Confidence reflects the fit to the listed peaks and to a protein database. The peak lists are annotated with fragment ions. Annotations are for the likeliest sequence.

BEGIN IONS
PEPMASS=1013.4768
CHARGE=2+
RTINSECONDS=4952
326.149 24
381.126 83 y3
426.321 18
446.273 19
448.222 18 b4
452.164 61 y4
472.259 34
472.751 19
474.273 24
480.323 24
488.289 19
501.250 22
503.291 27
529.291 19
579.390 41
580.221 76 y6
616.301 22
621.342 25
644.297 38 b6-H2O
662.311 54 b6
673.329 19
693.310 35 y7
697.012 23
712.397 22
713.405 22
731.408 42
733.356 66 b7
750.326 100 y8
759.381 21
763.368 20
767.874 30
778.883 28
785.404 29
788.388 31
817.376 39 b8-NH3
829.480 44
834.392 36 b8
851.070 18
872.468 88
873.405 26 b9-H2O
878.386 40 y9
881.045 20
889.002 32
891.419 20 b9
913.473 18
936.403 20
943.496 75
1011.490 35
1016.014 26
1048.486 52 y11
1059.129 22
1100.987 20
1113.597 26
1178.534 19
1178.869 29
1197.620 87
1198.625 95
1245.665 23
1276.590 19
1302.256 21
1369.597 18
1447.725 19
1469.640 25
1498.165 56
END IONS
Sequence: QAFTDVATGSLGQGLGAAC(pam)GM - confident
Mods: propionamide on C19 | Chemical formula: C84H136N24O30S2 | Calculated monoisotopic mass: 2024.9296 Da | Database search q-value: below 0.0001 | Termini: one end was not made by the enzyme | Residues the ladder does not order: Q1-T4, D5-V6, L11-G12, G16-A17, C19-M21

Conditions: The sample was sourced from Homo sapiens. Experimental condition: material: cerebral cortex; clinical group: chronic traumatic encephalopathy; extract: sarkosyl-insoluble fraction. The proteins were cleaved with trypsin. The data come from timsTOF Pro.